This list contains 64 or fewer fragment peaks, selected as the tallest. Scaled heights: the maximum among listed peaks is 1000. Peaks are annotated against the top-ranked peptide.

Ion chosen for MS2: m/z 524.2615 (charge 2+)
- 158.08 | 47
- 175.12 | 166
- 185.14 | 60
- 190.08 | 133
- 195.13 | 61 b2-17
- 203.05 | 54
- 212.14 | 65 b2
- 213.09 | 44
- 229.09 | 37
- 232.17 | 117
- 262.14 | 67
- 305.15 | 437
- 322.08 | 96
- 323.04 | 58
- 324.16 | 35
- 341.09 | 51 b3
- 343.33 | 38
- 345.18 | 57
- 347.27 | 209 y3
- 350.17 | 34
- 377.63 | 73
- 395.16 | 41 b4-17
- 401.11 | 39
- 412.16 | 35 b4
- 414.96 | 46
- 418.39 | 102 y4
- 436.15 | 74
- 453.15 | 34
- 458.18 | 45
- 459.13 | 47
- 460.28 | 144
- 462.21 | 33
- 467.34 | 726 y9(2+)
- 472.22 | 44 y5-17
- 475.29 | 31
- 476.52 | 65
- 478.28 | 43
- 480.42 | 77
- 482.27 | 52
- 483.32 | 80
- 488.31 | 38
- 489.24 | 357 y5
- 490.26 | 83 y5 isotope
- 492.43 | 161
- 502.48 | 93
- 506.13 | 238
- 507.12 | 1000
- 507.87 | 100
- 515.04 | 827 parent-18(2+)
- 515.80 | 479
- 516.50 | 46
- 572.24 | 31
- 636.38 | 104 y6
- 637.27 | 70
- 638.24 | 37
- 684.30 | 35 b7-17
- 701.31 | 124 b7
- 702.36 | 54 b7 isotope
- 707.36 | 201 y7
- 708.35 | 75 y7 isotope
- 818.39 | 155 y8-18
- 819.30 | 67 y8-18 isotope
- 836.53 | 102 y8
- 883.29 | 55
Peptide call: NPEAM(ox)AASLK (prob. 99%)
Calculated mass: 1046.5066 Da | Cleavages seen: 7 of 9 | Source protein: Acetyl-coenzyme A carboxylase carboxyl transferase subunit alpha (accA, P0ABD6) | Neutral mass: 1046.508 Da | Residues the ladder does not order: S8-K10

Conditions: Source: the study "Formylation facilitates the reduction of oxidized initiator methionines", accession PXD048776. The biological source of the sample is Escherichia coli. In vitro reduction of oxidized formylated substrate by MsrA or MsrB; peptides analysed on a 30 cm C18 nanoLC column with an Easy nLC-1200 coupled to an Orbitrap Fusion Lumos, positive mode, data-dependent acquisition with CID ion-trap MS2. Sample conditions: method: C18 nanoLC, Orbitrap Fusion Lumos, positive mode, DDA CID. The digestion used trypsin. MS/MS fragmentation: CID. Expect fragment mass errors of up to 0.5 m/z.